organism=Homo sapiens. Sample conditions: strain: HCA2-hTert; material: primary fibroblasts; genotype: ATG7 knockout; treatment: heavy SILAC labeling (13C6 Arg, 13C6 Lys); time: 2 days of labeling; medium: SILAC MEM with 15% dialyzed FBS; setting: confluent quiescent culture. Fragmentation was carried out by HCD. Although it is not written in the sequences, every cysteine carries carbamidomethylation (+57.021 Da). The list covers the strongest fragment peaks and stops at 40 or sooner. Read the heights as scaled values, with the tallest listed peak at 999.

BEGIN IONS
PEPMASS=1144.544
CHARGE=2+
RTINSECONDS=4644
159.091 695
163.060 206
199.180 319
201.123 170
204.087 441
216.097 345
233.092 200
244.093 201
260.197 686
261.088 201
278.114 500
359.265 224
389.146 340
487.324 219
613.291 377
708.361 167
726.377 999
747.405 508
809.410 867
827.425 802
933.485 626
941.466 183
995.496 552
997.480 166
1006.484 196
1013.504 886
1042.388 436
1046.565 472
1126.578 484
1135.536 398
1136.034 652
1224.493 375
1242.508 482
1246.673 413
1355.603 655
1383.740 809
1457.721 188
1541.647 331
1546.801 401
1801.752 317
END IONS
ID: YNEGDYYHTVLWMEQVLK [0.99]
Modified residues: none
Molecular formula: C106H150N24O31S
Calculated mass: 2287.0620 Da
Intensity explained: 62%
Protein's organism: Homo sapiens
Observed mass: 2287.073 Da
Order not shown by the fragments: Y1-N2, G4-Y6, T9-V10, M13-E14, L17-K18
Ions assigned: 1383.740 [y11], 159.091 [imm. W], 260.197 [y2], 1355.603 [b11], 1136.034 [p-NH3(2+)], 933.485 [y7], 747.405 [y6], 278.114 [b2], 1242.508 [b10], 1046.565 [y8], 1042.388 [b8], 1246.673 [y10], 1546.801 [y12], 1135.536 [p-H2O(2+)], 1224.493 [b10-H2O], 216.097 [int NE-CO], 389.146 [b3-H2O], 1541.647 [b12], 1801.752 [b14], 359.265 [y3], 487.324 [y4], 244.093 [int NE], 261.088 [b2-NH3], 941.466 [y15(2+)], 201.123 [int TV], 997.480 [y16-NH3(2+)]